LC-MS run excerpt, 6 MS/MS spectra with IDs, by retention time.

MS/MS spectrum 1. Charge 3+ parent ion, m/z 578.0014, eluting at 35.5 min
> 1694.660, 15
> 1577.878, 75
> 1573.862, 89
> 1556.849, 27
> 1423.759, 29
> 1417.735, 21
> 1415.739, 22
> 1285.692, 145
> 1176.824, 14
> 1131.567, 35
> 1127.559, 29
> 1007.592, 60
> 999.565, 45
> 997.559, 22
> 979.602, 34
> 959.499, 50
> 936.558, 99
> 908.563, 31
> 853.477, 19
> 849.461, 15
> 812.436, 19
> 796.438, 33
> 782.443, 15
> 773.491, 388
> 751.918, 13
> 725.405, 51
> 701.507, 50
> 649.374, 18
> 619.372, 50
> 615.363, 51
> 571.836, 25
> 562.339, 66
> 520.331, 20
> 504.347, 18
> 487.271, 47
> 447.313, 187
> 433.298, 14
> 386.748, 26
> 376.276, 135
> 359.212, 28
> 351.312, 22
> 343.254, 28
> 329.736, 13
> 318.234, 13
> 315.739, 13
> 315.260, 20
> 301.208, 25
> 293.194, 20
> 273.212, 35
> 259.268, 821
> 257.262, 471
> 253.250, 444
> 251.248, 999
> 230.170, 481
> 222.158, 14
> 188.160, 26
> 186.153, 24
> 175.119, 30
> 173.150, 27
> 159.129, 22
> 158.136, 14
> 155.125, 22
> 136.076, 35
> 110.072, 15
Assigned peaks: 376.276 -> y1 +K[TMT6plex], 447.313 -> y2 +A, 562.339 -> y3 +D, 725.405 -> y4 +Y, 796.438 -> y5 +A, 959.499 -> y6 +Y, 301.208 -> b1 +[TMT6plex]-A, 329.736 -> b2++ +K[TMT6plex], 773.491 -> b3 +D, 936.558 -> b4 +Y, 1007.592 -> b5 +A, 1285.692 -> b7 +YD, 273.212 -> a1, 908.563 -> a4, 979.602 -> a5, 136.076 -> Imm-Y, 230.170 -> cleaved tag
Sequences that fit:
- [TMT6plex]-AK[TMT6plex]DYAYDAK[TMT6plex] - firm, 99%

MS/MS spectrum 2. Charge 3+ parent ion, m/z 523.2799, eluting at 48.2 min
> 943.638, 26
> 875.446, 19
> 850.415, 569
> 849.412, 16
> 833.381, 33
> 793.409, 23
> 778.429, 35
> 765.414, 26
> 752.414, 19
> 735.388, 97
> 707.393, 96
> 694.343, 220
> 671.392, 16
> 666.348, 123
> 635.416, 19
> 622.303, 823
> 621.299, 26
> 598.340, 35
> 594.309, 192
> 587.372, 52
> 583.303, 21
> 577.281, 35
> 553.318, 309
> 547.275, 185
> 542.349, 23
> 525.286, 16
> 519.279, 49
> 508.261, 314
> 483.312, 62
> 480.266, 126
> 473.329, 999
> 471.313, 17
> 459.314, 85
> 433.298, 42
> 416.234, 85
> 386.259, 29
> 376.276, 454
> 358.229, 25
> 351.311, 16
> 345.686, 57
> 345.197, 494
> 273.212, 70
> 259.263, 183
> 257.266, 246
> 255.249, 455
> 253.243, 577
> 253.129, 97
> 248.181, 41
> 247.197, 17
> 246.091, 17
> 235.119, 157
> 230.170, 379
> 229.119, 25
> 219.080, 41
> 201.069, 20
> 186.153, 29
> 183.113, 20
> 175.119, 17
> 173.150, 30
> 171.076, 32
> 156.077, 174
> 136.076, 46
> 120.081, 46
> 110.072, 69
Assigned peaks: 376.276 -> y1 +K[TMT6plex], 473.329 -> y2 +P, 587.372 -> y3 +N, 345.197 -> b1 +[TMT6plex]-D, 508.261 -> b2 +Y, 622.303 -> b3 +N, 735.388 -> b4 +I, 850.415 -> b5 +D, 833.381 -> b5-NH3, 480.266 -> a2, 594.309 -> a3, 707.393 -> a4, 229.119 -> internal-ID, 246.091 -> internal-MN, 136.076 -> Imm-Y, 230.170 -> cleaved tag
Sequences that fit:
- [TMT6plex]-DYNIDMNPK[TMT6plex] - firm, 99%

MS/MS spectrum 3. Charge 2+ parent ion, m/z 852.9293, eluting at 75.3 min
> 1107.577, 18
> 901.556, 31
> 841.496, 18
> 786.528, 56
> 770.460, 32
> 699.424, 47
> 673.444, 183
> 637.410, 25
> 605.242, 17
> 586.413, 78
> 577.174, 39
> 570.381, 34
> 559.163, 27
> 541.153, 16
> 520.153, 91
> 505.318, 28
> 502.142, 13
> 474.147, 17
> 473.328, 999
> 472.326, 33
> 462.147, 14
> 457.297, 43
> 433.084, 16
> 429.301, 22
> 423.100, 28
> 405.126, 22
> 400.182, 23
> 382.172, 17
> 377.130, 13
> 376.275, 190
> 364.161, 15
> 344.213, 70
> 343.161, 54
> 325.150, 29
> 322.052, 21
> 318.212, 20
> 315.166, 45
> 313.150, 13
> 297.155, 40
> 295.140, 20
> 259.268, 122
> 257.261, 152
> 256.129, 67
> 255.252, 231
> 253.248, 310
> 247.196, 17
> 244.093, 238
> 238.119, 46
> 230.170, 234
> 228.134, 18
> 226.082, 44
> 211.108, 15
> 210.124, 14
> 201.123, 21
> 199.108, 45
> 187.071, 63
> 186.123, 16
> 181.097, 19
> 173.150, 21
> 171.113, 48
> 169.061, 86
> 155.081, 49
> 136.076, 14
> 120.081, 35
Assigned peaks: 376.275 -> y1 +K[+229.1629], 473.328 -> y2 +P, 586.413 -> y3 +L, 673.444 -> y4 +S, 786.528 -> y5 +I, 901.556 -> y6 +D, 1107.577 -> y8 +GC[+45.9877], 187.071 -> b2 +[+42.0106]-SG, 244.093 -> b3 +G, 343.161 -> b4 +V, 400.182 -> b5 +G, 169.061 -> b2-H2O, 226.082 -> b3-H2O, 325.150 -> b4-H2O, 382.172 -> b5-H2O, 315.166 -> a4, 155.081 -> internal-GP, 171.113 -> internal-PT-CO, 181.097 -> internal-PT-H2O, 199.108 -> internal-PT, 201.123 -> internal-IS, 238.119 -> internal-GPT-H2O, 256.129 -> internal-GPT, 313.150 -> internal-GPTG, 322.052 -> internal-GC[+45.9877]D, 405.126 -> internal-PTGC[+45.9877], 423.100 -> internal-TGC[+45.9877]D, 520.153 -> internal-PTGC[+45.9877]D, 230.170 -> cleaved tag
Sequences that fit:
- [+42.0106]-SGGVGPTGC[+45.9877]DISLPK[+229.1629] - good, 90%
Organism: Pisum sativum

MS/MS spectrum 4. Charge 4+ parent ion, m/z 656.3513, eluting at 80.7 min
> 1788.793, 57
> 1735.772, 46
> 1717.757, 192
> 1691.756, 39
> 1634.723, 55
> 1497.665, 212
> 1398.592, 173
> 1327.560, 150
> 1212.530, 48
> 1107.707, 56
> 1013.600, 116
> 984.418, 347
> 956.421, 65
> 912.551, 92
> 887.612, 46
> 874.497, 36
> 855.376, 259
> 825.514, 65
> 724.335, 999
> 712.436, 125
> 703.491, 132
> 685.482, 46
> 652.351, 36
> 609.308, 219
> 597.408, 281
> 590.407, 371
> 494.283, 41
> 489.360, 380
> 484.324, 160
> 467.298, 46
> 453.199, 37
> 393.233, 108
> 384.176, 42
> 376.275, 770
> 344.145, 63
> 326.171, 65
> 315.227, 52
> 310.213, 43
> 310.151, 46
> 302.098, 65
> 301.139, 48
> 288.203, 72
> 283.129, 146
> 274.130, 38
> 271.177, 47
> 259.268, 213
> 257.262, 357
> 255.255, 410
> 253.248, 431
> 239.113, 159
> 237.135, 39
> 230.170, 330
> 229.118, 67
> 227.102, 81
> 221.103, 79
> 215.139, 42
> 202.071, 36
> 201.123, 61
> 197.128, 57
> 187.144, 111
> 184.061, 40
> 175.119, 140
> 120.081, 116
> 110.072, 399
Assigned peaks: 376.275 -> y1 +K[TMT6plex], 489.360 -> y2 +L, 590.407 -> y3 +T, 703.491 -> y4 +L, 887.612 -> y6 +AI, 393.233 -> b1 +[TMT6plex]-Y, 494.283 -> b2 +T, 609.308 -> b3 +D, 724.335 -> b4 +D, 855.376 -> b5 +M, 984.418 -> b6 +E, 1212.530 -> b8 +LD, 1327.560 -> b9 +D, 1398.592 -> b10 +A, 1497.665 -> b11 +V, 1634.723 -> b12 +H, 1735.772 -> b13 +T, 685.482 -> y4-H2O, 1107.707 -> y8-H2O, 1717.757 -> b13-H2O, 1788.793 -> b14-H2O, 956.421 -> a6, 187.144 -> internal-LT-CO, 197.128 -> internal-LT-H2O, 201.123 -> internal-LD-CO, 215.139 -> internal-LT, 221.103 -> internal-HT-H2O, 229.118 -> internal-LD, 237.135 -> internal-VH, 239.113 -> internal-HT, 302.098 -> internal-DDA, 310.151 -> internal-HTA, 344.145 -> internal-LDD, 110.072 -> Imm-H, 230.170 -> cleaved tag
Sequences that fit:
- [TMT6plex]-YTDDMELDDAVHTAILTLK[TMT6plex] - firm, 99%
Organism: Pisum sativum

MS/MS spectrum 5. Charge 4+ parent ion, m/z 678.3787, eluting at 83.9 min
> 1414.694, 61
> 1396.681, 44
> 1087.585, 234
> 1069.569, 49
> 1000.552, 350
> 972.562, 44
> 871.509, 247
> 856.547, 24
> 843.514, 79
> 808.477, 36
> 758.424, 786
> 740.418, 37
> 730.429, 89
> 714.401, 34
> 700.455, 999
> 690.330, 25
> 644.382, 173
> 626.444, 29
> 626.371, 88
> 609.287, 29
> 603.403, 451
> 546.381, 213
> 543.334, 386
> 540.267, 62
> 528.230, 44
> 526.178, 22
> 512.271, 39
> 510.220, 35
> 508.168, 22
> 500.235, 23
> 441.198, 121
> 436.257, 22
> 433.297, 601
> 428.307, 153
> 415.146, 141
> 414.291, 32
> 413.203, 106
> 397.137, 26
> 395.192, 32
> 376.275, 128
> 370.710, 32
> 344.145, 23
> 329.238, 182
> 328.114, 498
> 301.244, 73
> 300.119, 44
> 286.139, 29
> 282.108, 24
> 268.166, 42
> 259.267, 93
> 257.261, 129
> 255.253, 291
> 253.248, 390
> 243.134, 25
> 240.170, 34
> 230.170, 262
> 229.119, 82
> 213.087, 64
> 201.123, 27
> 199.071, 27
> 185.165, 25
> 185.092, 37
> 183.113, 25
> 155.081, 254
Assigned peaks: 376.275 -> y1 +K[TMT6plex], 433.297 -> y2 +G, 546.381 -> y3 +I, 603.403 -> y4 +G, 700.455 -> y5 +P, 856.547 -> y7 +GV, 329.238 -> b1 +[TMT6plex]-V, 428.307 -> b2 +V, 543.334 -> b3 +D, 644.382 -> b4 +T, 758.424 -> b5 +N, 871.509 -> b6 +L, 1000.552 -> b7 +E, 1087.585 -> b8 +S, 1414.694 -> b11 +PDD, 626.371 -> b4-H2O, 740.418 -> b5-H2O, 1069.569 -> b8-H2O, 1396.681 -> b11-H2O, 301.244 -> a1, 730.429 -> a5, 843.514 -> a6, 972.562 -> a7, 155.081 -> internal-PG, 185.092 -> internal-SP, 201.123 -> internal-DL-CO, 213.087 -> internal-PD, 229.119 -> internal-DL, 243.134 -> internal-LE, 268.166 -> internal-PGI, 282.108 -> internal-SPD-H2O, 286.139 -> internal-LDG, 300.119 -> internal-SPD, 328.114 -> internal-PDD, 344.145 -> internal-DDL, 415.146 -> internal-SPDD, 441.198 -> internal-PDDL, 540.267 -> internal-PDDLV, 230.170 -> cleaved tag
Sequences that fit:
- [TMT6plex]-VVDTNLESPDDLVLDGVPGIGK[TMT6plex] - firm, 99%

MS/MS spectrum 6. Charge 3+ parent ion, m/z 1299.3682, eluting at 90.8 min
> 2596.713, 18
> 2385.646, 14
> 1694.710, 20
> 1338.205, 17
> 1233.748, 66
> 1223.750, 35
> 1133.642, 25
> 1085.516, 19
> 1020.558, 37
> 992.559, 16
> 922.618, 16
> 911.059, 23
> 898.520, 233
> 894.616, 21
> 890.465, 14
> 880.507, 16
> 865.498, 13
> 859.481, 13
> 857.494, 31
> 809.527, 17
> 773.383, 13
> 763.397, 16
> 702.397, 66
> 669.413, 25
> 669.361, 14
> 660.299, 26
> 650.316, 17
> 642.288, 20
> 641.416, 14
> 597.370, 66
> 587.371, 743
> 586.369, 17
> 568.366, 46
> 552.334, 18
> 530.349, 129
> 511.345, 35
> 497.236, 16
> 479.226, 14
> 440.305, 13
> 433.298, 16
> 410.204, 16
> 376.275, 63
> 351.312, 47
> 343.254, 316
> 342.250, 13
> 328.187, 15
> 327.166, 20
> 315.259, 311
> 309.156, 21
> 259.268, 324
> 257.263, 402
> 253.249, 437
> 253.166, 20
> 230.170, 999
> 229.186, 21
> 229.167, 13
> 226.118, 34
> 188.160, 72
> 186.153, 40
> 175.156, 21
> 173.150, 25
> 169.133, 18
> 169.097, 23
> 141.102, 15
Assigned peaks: 376.275 -> y1 +K[TMT6plex], 433.298 -> y2 +G, 530.349 -> y3 +P, 587.371 -> y4 +G, 343.254 -> b1 +[TMT6plex]-L, 440.305 -> b2 +P, 511.345 -> b3 +A, 568.366 -> b4 +G, 669.413 -> b5 +T, 857.494 -> b7 +TS, 1020.558 -> b8 +Y, 1133.642 -> b9 +L, 880.507 -> y7-NH3, 315.259 -> a1, 641.416 -> a5, 992.559 -> a8, 226.118 -> internal-PAG, 327.166 -> internal-PAGT, 328.187 -> internal-LVD, 230.170 -> cleaved tag
Sequences that fit:
- [TMT6plex]-LPAGTTSYLVNQDDEEDLRLVDLVIPVNGPGK[TMT6plex] - good, 90%

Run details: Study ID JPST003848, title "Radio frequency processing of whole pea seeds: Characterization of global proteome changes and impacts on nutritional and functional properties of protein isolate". Species sampled: Lathyrus oleraceus subsp. oleraceus. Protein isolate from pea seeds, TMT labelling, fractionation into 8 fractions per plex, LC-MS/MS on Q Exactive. Conditions of this sample: material: seed protein isolate. Digest: trypsin. Which instrument? Q Exactive.